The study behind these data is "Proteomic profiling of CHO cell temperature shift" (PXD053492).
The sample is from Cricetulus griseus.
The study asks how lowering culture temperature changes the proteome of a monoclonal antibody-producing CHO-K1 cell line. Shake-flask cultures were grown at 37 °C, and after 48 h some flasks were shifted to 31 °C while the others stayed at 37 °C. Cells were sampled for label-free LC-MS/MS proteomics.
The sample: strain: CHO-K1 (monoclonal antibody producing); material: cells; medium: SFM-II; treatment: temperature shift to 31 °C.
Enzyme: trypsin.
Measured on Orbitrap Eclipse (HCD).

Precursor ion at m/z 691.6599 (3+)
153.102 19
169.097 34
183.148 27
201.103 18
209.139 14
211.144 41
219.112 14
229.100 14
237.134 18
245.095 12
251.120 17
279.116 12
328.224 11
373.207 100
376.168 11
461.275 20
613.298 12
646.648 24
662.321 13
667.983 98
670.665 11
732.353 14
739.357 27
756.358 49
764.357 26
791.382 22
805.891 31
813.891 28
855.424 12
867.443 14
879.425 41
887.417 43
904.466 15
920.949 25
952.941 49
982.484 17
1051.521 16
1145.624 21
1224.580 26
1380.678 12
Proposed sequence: APM(+15.99)FVMGVNQDKYDNSLK
Conf.: moderate
Other candidates: APMFVM(+15.99)GVNQDKYDNSLK, very weak
Observed mass: 2071.958 Da
Fragment annotation, assuming the first:
461.275  y4
739.357  y6
867.443  y7
982.484  y8
1224.580  y10
662.321  y11^2
1380.678  y12
756.358  y13^2
805.891  y14^2
879.425  y15^2
952.941  y16^2
667.983  y17^3
169.097  b2
920.949  y16-CH4SO^2